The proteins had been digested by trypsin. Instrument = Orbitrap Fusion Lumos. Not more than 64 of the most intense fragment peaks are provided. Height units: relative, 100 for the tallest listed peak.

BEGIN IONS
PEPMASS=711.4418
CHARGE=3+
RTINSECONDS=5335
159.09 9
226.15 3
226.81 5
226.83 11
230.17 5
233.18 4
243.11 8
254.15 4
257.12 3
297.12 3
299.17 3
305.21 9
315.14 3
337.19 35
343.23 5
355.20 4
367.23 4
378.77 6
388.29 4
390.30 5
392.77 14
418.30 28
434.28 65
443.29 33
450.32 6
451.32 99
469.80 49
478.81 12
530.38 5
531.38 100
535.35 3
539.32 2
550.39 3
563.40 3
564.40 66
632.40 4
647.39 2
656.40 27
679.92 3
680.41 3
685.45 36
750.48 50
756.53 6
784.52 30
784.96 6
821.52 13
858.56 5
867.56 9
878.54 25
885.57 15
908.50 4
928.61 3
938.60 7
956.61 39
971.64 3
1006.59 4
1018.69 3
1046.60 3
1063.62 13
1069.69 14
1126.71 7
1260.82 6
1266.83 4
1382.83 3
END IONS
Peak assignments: 159.09 immonium W, 243.11 int(GQG), 254.15 int(PGV), 257.12 int(QGA), 299.17 int(IGQ), 305.21 tag ion, 315.14 int(GAW), 355.20 int(PGVT), 367.23 y3-NH3++, 390.30 a1, 418.30 b1, 451.32 y1, 531.38 b2, 539.32 int(PGVTAI), 564.40 y2, 685.45 b4, 750.48 y3, 756.53 a5, 784.52 b5, 821.52 y4, 867.56 b6-H2O, 878.54 y5, 885.57 b6, 928.61 a7, 938.60 b7-H2O, 956.61 b7, 1006.59 y6, 1046.60 y7-NH3, 1063.62 y7, 1069.69 b8, 1126.71 b9, 1382.83 b12
Match: [TMTpro]-ILPGVTAIGQGAWLK[TMTpro] (secure)
Molecular formula: C88[13C]14H168N20[15N]4O24
Precursor mass error: +1.0 ppm
Cleavages seen: 13 of 14
Neutral mass: 2131.304 Da
Order not shown by the fragments: P3-G4